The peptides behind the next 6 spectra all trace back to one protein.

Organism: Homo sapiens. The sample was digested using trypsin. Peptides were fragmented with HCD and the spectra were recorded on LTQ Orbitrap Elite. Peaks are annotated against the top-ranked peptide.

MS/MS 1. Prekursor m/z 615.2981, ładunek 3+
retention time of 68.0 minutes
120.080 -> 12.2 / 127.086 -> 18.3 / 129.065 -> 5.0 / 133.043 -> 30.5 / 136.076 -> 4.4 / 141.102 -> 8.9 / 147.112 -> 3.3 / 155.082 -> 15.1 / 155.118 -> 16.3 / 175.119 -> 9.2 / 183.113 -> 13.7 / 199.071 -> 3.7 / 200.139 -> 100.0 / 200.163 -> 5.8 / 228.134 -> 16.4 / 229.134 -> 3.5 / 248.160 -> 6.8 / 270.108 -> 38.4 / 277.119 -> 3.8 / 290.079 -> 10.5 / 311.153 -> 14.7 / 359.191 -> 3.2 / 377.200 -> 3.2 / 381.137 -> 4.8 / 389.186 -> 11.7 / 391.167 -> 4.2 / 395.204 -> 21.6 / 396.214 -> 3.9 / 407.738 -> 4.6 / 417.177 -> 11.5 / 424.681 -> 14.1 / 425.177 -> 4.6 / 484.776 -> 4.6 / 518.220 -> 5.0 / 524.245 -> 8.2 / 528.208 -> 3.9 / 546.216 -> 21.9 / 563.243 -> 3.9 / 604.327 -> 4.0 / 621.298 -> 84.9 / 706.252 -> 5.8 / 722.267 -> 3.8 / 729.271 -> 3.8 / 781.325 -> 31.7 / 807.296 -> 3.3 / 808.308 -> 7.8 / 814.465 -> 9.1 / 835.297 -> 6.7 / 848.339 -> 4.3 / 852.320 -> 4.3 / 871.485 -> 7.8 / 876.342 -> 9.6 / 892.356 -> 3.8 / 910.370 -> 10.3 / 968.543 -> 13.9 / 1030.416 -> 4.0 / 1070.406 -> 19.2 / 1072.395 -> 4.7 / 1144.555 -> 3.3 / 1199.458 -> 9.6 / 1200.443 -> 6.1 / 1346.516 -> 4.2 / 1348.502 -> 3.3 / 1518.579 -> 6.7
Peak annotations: 147.112 (y1); 248.160 (y2); 377.200 (y3); 604.327 (y5); 814.465 (y7); 407.738 (y7^2+); 871.485 (y8); 968.543 (y9); 484.776 (y9^2+); 155.082 (b2); 729.271 (b7); 876.342 (b8); 1030.416 (b10); 359.191 (y3-H2O); 127.086 (a2); 120.080 (immonium F); 133.043 (immonium C(cam)); 136.076 (immonium Y)
Possible sequences: {"GPYC(cam)GHGFPGPLNIETK": 0.99}

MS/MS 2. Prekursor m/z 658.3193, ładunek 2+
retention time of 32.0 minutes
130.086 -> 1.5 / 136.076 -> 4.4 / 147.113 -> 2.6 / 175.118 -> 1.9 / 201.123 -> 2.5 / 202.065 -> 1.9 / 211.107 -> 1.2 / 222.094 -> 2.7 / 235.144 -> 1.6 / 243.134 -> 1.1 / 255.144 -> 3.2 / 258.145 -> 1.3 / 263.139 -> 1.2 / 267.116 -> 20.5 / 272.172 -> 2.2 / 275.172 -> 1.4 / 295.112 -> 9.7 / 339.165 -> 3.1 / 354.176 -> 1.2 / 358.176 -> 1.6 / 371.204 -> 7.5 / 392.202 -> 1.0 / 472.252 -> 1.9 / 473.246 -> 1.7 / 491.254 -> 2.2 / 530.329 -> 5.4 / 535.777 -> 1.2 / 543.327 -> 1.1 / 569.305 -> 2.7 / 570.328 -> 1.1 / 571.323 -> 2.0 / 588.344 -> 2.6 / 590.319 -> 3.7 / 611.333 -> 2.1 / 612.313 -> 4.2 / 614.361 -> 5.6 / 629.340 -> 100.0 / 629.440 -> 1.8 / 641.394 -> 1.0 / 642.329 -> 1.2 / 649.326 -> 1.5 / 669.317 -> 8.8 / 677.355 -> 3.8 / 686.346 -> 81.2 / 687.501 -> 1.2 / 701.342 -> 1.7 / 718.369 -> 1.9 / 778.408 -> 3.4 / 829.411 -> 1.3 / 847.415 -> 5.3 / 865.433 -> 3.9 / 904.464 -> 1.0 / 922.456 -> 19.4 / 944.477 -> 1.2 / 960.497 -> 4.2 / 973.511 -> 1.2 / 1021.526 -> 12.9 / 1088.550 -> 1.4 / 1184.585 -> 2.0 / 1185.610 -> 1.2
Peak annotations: 175.118 (y1); 491.254 (y4); 590.319 (y5); 677.355 (y6); 778.408 (y7); 865.433 (y8); 922.456 (y9); 1021.526 (y10); 1184.585 (y11); 295.112 (b2); 473.246 (y4-H2O); 847.415 (y8-H2O); 267.116 (a2); 136.076 (immonium Y)
Possible sequences: {"MYVGSTSVQTSR": 0.99}

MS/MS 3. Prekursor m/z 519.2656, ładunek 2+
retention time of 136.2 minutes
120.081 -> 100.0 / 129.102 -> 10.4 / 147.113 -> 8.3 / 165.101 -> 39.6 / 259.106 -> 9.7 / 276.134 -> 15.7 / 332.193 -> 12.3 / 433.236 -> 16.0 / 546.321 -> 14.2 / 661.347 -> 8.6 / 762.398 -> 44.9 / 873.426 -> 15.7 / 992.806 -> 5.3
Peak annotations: 147.113 (y1); 332.193 (y3); 433.236 (y4); 546.321 (y5); 661.347 (y6); 762.398 (y7); 276.134 (b2); 129.102 (y1-H2O); 259.106 (b2-NH3); 120.081 (immonium F)
Possible sequences: {"FQTDLTGQK": 0.99}

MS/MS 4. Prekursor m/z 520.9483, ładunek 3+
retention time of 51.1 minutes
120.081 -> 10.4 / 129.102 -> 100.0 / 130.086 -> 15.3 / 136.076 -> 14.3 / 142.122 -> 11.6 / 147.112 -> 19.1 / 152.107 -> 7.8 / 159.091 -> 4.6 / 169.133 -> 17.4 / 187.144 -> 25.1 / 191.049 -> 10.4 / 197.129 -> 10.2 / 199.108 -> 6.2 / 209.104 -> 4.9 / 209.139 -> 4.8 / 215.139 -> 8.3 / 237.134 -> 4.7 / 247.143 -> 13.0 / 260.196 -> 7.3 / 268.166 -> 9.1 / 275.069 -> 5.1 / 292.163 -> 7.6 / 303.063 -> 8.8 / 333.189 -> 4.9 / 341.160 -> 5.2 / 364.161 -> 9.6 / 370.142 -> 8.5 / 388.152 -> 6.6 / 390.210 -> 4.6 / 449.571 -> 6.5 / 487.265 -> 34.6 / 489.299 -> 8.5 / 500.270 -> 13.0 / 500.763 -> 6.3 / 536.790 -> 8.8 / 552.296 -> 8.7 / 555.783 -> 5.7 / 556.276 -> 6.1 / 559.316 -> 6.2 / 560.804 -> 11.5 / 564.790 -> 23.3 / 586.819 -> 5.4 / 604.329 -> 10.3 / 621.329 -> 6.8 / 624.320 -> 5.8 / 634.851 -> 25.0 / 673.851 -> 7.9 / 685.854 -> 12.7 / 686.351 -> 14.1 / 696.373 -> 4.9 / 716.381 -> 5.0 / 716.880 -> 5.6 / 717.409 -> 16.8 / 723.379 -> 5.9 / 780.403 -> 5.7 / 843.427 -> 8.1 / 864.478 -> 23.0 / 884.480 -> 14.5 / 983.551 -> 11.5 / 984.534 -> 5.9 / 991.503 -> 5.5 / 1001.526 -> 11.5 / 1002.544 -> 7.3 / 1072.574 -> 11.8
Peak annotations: 147.112 (y1); 333.189 (y2); 390.210 (y3); 487.265 (y4); 624.320 (y5); 884.480 (y7); 983.551 (y8); 560.804 (y9^2+); 673.851 (y11^2+); 449.571 (y11^3+); 215.139 (b2); 129.102 (y1-H2O); 130.086 (y1-NH3); 552.296 (y9-NH3^2+); 197.129 (b2-H2O); 187.144 (a2); 341.160 (int(PGW)); 364.161 (int(PEH)); 723.379 (int(PEHVFI)); 120.081 (immonium F); 159.091 (immonium W)
Possible sequences: {"LTPEHVFIHPGWK": 0.99}

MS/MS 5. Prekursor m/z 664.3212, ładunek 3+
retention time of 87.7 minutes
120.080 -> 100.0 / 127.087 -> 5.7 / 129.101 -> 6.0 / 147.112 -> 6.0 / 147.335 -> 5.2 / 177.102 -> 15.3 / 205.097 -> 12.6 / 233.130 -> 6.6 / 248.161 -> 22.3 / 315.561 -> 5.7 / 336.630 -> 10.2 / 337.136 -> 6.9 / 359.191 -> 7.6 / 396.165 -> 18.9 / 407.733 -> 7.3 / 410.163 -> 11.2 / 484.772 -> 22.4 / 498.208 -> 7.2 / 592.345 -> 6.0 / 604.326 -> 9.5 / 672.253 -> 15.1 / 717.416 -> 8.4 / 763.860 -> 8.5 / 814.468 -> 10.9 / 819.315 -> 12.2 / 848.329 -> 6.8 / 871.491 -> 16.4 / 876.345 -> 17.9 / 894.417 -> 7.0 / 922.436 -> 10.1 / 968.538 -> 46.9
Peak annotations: 147.112 (y1); 248.161 (y2); 604.326 (y5); 717.416 (y6); 814.468 (y7); 407.733 (y7^2+); 871.491 (y8); 968.538 (y9); 484.772 (y9^2+); 763.860 (y14^2+); 922.436 (y17^2+); 205.097 (b2); 819.315 (b7); 410.163 (b7^2+); 876.345 (b8); 129.101 (y1-H2O); 359.191 (y3-H2O); 177.102 (a2); 592.345 (int(PGPLNI)); 672.253 (int(PYC(cam)GHG)); 120.080 (immonium F)
Possible sequences: {"FGPYC(cam)GHGFPGPLNIETK": 0.99}

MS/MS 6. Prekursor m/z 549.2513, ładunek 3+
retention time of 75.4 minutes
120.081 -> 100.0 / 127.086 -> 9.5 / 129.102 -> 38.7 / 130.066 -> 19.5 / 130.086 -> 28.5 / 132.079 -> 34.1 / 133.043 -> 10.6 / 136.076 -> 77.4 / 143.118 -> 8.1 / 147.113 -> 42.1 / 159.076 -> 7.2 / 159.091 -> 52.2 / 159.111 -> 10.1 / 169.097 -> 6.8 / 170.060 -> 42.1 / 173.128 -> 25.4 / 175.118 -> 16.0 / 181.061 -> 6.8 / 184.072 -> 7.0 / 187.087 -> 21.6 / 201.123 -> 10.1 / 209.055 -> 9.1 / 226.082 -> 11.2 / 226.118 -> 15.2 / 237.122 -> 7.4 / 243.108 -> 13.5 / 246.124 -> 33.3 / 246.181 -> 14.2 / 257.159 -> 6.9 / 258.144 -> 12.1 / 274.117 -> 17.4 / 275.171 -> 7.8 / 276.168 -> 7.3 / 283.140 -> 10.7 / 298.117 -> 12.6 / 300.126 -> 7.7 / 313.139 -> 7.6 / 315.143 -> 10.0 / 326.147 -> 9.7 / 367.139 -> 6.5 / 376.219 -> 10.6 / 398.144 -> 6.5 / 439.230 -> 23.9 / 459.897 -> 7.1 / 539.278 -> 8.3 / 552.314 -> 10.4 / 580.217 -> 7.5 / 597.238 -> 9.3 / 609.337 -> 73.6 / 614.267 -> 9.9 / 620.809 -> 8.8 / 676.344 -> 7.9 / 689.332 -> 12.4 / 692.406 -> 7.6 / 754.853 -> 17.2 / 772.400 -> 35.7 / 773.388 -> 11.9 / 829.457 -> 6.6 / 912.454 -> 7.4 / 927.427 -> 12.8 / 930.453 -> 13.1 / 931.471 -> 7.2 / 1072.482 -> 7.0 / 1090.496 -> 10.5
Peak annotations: 175.118 (y1); 276.168 (y2); 439.230 (y3); 552.314 (y4); 609.337 (y5); 772.400 (y6); 930.453 (y8); 1090.496 (y9); 274.117 (b2); 912.454 (y8-H2O); 1072.482 (y9-H2O); 246.124 (a2); 283.140 (int(GPQ)); 133.043 (immonium C(cam)); 136.076 (immonium Y); 159.091 (immonium W)
Possible sequences: {"SWGPQC(cam)GTYGLYTR": 0.98}

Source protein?
Complement C1s subcomponent (C1S, P09871).

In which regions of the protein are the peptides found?
FGPYCGHGFPGPLNIETK (247-264), GPYCGHGFPGPLNIETK (248-264), FQTDLTGQK (272-280), MYVGSTSVQTSR (485-496), LTPEHVFIHPGWK (503-515), SWGPQCGTYGLYTR (654-667).

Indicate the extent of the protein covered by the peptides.
Residue count: 66 covered of 688 total (10%).